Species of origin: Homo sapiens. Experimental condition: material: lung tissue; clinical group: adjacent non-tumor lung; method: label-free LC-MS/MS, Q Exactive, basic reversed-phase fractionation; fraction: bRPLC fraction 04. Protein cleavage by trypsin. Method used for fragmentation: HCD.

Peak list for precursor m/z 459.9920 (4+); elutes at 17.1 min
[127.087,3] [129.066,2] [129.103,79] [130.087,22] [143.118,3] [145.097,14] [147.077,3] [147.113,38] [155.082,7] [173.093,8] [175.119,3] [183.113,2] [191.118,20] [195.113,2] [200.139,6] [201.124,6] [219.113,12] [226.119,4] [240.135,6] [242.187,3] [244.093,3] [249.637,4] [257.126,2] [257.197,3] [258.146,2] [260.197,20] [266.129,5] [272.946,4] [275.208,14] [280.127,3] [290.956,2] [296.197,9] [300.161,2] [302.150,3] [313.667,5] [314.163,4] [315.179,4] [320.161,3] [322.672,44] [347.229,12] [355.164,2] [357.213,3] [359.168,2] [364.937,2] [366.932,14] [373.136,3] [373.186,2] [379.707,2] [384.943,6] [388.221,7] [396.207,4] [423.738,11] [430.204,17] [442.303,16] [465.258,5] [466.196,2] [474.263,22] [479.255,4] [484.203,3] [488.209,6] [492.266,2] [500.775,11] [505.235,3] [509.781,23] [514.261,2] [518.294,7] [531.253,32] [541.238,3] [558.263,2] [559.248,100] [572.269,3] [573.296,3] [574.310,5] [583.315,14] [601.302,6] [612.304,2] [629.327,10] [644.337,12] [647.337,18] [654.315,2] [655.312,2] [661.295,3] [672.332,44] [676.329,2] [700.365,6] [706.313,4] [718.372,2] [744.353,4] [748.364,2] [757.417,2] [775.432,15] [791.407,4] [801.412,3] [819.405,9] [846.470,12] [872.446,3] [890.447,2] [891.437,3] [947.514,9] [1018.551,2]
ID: ASRDEIFATAKENEKK [almost certain]
Molecular formula: C78H129N23O28 | Mass error: +0.6 ppm | Protein match: Myosin-11 (MYH11, P35749) | Position in protein: 1666-1681 | Protein's organism: Homo sapiens
Fragment assignments: 559.25 = b5; 129.10 = y1-H2O; 672.33 = b6; 147.11 = y1; 531.25 = a5; 509.78 = y9^2+; 130.09 = y1-NH3; 474.26 = y8^2+; 191.12 = internal FA-CO; 647.34 = y5; 430.20 = b4; 775.43 = y6; 145.10 = internal AT-CO; 583.32 = y10^2+; 275.21 = y2; 219.11 = internal FA; 846.47 = y7; 644.34 = a6; 423.74 = y7^2+; 500.78 = y9-H2O^2+; 629.33 = y5-H2O; 947.51 = y8; 819.41 = b7; 173.09 = internal AT; 388.22 = y6^2+; 155.08 = internal AT-H2O; 518.29 = y4; 200.14 = internal AK; 240.14 = internal KE-H2O; 488.21 = internal SRDE; 574.31 = y10-H2O^2+; 465.26 = y8-H2O^2+; 315.18 = b3; 791.41 = a7; 280.13 = b5^2+; 320.16 = internal FAT; 373.14 = internal ENE; 257.20 = y2-H2O; 302.15 = internal FAT-H2O; 244.09 = internal EN; 541.24 = b5-H2O; 359.17 = internal SRD; 258.15 = internal KE; 1018.55 = y9; 655.31 = b6-NH3; 379.71 = y6-NH3^2+; 514.26 = internal RDEI; 654.32 = b6-H2O; 757.42 = y6-H2O